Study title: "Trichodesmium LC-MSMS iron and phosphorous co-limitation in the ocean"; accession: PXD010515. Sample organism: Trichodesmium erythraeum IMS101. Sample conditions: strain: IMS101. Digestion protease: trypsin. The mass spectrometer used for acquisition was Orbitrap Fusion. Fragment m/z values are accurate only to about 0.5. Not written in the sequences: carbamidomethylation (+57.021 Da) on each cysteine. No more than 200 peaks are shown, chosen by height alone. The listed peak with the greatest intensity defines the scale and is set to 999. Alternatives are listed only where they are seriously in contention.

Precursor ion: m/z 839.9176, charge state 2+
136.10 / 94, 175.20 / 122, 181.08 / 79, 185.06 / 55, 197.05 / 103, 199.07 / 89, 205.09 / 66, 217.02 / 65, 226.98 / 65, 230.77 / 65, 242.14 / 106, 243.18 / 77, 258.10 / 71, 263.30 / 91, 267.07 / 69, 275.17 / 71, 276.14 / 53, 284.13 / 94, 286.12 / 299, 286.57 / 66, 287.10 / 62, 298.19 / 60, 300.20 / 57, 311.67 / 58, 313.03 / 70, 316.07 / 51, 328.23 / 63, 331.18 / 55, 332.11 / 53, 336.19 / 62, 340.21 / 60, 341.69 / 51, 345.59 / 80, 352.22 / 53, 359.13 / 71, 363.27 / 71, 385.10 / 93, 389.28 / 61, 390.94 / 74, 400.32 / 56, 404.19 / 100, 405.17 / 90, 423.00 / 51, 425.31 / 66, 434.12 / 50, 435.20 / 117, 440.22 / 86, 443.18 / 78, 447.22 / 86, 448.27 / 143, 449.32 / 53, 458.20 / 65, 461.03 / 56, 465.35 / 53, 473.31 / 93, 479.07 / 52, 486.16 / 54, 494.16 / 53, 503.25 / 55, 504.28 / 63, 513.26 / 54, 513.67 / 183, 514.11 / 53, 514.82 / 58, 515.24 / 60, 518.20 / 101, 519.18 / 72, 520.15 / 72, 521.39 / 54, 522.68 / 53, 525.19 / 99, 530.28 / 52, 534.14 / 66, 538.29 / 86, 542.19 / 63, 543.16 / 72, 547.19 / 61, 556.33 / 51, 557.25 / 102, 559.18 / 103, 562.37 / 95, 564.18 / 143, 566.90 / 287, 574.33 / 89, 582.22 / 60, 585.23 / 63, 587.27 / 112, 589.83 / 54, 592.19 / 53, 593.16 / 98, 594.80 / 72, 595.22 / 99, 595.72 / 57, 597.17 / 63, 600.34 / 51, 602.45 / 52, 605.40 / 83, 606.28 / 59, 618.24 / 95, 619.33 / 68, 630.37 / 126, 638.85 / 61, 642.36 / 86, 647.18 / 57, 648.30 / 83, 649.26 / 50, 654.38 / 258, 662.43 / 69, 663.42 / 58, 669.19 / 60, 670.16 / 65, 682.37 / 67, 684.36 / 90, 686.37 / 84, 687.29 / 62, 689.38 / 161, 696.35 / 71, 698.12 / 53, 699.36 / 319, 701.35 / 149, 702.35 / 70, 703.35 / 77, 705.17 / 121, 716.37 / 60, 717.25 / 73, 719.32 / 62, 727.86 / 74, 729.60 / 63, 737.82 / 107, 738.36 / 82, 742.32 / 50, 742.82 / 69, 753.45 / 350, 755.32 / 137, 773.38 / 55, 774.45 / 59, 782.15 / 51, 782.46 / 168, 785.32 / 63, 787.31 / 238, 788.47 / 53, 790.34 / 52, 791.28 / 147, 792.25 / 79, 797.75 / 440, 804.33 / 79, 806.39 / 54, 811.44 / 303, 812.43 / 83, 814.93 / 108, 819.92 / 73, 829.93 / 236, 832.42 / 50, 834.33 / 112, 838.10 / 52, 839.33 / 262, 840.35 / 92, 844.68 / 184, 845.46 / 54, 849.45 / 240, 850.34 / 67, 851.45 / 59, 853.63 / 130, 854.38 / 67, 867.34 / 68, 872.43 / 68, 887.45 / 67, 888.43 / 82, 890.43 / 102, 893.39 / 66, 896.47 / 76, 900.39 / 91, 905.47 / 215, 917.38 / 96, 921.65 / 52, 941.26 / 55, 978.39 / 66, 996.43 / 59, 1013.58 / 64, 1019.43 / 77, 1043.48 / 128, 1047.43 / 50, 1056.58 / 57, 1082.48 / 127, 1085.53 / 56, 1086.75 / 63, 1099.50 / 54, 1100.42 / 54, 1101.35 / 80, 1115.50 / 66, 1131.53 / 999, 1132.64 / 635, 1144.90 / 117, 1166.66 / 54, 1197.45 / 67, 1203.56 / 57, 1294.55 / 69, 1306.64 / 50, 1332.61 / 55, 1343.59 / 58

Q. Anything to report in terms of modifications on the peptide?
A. No, none.

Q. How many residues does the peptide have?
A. Number of residues: 16.

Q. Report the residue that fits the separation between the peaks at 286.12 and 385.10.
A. Peak-to-peak difference 98.98; matches valine (V), residue mass 99.07.

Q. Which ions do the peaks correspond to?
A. y1 at 175.20, y4 at 448.27, y6 at 618.24, y7 at 689.38, y9 at 905.47, y11 at 1131.53, y15^2 at 811.44, b3 at 286.12, b4 at 385.10, b7 at 774.45, b13 at 1332.61, y6-H2O at 600.34, y9-H2O at 887.45, y9-NH3 at 888.43, b10-H2O at 1043.48, imm. Y at 136.10, y4+i at 449.32, y11+i at 1132.64

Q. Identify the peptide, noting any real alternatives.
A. GLDVYPETDAAVTATR (0.99)

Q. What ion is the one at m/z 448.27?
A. That peak, m/z 448.27, is y4: the last 4 residues (TATR), charge 1+.

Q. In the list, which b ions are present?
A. b3, b4, b7 and b13.

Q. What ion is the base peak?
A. m/z 1131.53, ion y11, the last 11 residues (PETDAAVTATR), charge 1+.

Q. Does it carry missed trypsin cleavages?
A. There are none.